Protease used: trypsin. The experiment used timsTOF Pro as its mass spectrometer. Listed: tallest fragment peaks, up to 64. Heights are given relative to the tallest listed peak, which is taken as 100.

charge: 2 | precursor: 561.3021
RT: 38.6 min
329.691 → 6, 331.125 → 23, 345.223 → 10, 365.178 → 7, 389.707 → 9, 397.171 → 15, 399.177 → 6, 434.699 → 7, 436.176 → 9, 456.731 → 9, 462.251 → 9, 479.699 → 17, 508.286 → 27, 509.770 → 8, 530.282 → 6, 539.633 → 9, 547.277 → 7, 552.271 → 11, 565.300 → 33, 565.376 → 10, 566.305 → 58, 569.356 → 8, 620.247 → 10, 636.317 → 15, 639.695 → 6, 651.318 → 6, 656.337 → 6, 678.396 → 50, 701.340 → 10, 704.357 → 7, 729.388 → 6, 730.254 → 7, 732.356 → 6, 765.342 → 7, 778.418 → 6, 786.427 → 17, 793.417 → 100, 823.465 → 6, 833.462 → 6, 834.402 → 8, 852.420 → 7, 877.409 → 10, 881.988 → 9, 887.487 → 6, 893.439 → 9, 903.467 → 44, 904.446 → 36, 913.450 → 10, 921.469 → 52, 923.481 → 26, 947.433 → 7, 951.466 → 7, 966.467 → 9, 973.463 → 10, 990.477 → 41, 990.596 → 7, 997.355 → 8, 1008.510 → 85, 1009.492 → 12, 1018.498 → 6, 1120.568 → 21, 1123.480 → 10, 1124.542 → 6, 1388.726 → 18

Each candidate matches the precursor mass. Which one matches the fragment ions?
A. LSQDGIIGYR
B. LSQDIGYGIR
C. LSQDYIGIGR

Best fit: B

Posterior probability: 0.99
Interpreted peaks: 793.417 (y7); 1008.510 (y9); 921.469 (y8); 678.396 (y6); 903.467 (y8-H2O); 904.446 (y8-NH3); 565.300 (y5); 508.286 (y4); 331.125 (internal SQD); 345.223 (y3); 834.402 (b8)